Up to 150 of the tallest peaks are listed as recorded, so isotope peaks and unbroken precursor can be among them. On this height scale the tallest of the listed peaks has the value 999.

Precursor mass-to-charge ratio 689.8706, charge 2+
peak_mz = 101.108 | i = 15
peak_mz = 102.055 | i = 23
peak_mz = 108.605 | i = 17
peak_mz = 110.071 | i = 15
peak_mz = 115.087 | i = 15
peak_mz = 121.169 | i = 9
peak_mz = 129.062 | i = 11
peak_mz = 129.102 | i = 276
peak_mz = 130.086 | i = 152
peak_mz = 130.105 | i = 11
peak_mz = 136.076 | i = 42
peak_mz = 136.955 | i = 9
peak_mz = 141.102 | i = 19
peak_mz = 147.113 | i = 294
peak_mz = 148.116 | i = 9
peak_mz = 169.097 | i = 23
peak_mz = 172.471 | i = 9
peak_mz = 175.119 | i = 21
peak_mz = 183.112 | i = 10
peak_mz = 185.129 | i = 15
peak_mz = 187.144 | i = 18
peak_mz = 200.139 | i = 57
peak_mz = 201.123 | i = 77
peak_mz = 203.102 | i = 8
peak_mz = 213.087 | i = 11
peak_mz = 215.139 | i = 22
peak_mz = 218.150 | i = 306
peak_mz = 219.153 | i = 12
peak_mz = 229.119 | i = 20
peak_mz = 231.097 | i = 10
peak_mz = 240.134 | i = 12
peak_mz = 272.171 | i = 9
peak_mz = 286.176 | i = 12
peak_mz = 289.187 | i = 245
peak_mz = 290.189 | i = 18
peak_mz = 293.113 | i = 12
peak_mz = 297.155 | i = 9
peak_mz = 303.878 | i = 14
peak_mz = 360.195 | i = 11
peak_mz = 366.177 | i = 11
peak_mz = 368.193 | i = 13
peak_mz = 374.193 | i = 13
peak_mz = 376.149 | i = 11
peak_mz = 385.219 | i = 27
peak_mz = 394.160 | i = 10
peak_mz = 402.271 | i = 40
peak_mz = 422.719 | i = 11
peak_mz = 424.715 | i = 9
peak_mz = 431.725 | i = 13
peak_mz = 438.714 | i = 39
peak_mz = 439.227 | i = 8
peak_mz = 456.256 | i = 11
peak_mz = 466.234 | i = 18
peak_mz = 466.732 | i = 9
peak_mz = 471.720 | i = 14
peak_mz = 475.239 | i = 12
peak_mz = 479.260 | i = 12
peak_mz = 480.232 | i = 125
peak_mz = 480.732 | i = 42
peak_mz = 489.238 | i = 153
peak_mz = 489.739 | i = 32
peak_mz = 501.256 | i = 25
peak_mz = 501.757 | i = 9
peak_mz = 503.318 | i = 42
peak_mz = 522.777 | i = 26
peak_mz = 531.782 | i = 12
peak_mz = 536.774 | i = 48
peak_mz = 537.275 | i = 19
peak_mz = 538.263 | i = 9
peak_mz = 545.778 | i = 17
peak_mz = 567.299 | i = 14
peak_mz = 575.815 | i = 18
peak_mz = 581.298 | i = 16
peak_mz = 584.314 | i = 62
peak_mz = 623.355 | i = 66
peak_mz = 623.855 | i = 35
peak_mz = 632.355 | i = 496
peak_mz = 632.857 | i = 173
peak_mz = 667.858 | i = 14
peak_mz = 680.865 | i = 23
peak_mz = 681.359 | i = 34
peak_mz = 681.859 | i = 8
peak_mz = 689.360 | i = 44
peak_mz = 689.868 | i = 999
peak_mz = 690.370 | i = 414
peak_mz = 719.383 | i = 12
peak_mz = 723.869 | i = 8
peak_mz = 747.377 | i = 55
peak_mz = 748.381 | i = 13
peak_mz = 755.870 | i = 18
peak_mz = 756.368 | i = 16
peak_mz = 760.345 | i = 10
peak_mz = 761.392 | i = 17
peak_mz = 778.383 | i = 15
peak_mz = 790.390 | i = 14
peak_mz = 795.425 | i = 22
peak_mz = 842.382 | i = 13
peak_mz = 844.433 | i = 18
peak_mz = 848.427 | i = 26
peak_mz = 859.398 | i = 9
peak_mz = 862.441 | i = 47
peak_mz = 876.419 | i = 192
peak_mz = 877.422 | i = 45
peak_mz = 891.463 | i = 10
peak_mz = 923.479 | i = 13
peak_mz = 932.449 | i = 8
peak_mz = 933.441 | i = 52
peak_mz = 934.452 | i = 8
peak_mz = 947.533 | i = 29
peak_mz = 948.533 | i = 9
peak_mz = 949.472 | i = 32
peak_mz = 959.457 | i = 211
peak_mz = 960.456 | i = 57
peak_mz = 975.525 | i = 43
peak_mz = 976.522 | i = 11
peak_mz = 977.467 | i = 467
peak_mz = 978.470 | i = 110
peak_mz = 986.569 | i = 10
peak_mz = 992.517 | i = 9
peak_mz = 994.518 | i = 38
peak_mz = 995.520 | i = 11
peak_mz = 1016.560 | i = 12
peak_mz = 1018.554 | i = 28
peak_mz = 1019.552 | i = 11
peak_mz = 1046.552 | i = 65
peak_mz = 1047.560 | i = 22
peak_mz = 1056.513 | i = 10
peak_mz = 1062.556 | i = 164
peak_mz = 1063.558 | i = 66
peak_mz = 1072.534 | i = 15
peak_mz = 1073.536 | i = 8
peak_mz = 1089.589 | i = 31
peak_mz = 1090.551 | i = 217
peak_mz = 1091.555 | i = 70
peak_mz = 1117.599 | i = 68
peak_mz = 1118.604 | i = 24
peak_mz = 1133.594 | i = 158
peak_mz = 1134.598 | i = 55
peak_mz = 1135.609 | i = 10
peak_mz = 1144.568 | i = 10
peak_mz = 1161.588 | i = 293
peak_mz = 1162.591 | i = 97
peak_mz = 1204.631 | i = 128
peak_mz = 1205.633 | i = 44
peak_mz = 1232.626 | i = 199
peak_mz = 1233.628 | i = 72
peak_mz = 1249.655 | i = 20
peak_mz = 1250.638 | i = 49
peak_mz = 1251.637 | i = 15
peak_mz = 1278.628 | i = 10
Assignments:
| m/z | ion |
|---|---|
| 101.108 | imm(K) |
| 102.055 | imm(E) |
| 129.102 | y(1)-H2O |
| 130.086 | y(1)-NH3 |
| 130.105 | y(1)-H2O M+1 |
| 136.076 | imm(Y) |
| 147.113 | y(1) |
| 148.116 | y(1) M+1 |
| 185.129 | internal IA |
| 187.144 | internal TI-CO |
| 200.139 | y(2)-H2O |
| 201.123 | a(2) |
| 203.102 | internal ET-CO |
| 213.087 | internal ET-H2O |
| 215.139 | internal TI |
| 218.150 | y(2) |
| 219.153 | y(2) M+1 |
| 229.119 | b(2) |
| 231.097 | internal ET |
| 286.176 | internal TIA |
| 289.187 | y(3) |
| 290.189 | y(3) M+1 |
| 293.113 | internal YE |
| 368.193 | b(3)-NH3 |
| 374.193 | b(6)^2 |
| 376.149 | internal YET-H2O |
| 385.219 | b(3) |
| 394.160 | internal YET |
| 402.271 | y(4) |
| 438.714 | b(7)^2 |
| 439.227 | b(4)-NH3 |
| 456.256 | b(4) |
| 480.232 | b(8)-H2O^2 |
| 480.732 | b(8)-H2O^2 M+1 |
| 489.238 | b(8)^2 |
| 489.739 | b(8)^2 M+1 |
| 503.318 | y(5) |
| 536.774 | b(9)-H2O^2 |
| 537.275 | b(9)-H2O^2 M+1 |
| 545.778 | b(9)^2 |
| 575.815 | y(10)^2 |
| 581.298 | b(10)^2 |
| 584.314 | b(5) |
| 623.355 | y(11)-H2O^2 |
| 623.855 | y(11)-H2O^2 M+1 |
| 632.355 | y(6) |
| 680.865 | prec-H2O^2 |
| 681.359 | prec-NH3^2 |
| 681.859 | prec-NH3^2 M+1 |
| 689.868 | prec^2 |
| 690.370 | prec^2 M+1 |
| 719.383 | a(6) |
| 747.377 | b(6) |
| 748.381 | b(6) M+1 |
| 795.425 | y(7) |
| 848.427 | a(7) |
| 859.398 | b(7)-NH3 |
| 876.419 | b(7) |
| 877.422 | b(7) M+1 |
| 923.479 | y(8) |
| 949.472 | a(8) |
| 959.457 | b(8)-H2O |
| 960.456 | b(8)-H2O M+1 |
| 977.467 | b(8) |
| 978.470 | b(8) M+1 |
| 994.518 | y(9) |
| 995.520 | y(9) M+1 |
| 1062.556 | a(9) |
| 1063.558 | a(9) M+1 |
| 1072.534 | b(9)-H2O |
| 1073.536 | b(9)-H2O M+1 |
| 1090.551 | b(9) |
| 1091.555 | b(9) M+1 |
| 1133.594 | y(10)-NH3 |
| 1134.598 | y(10)-NH3 M+1 |
| 1135.609 | y(10)-NH3 M+2 |
| 1144.568 | b(10)-NH3 |
| 1161.588 | b(10) |
| 1162.591 | b(10) M+1 |
| 1204.631 | a(11) |
| 1205.633 | a(11) M+1 |
| 1232.626 | b(11) |
| 1233.628 | b(11) M+1 |
Candidate peptides:
- DIRAQYETIAAK - 0.99
Modifications: none | Error: +1.0 ppm | Intensity explained: 84% | Backbone bonds with an ion: 10 of 11 | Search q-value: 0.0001 | Protein match: Desmin (DES, P17661) | Observed mass: 1377.727 Da | Residues the ladder does not order: D1-I2

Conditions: The sample was prepared from Homo sapiens. Conditions of this sample: material: right atrium biopsy; clinical group: mitral valve regurgitation; fraction: 8. Proteins were proteolysed with trypsin. Spectra were recorded on Q Exactive using HCD fragmentation.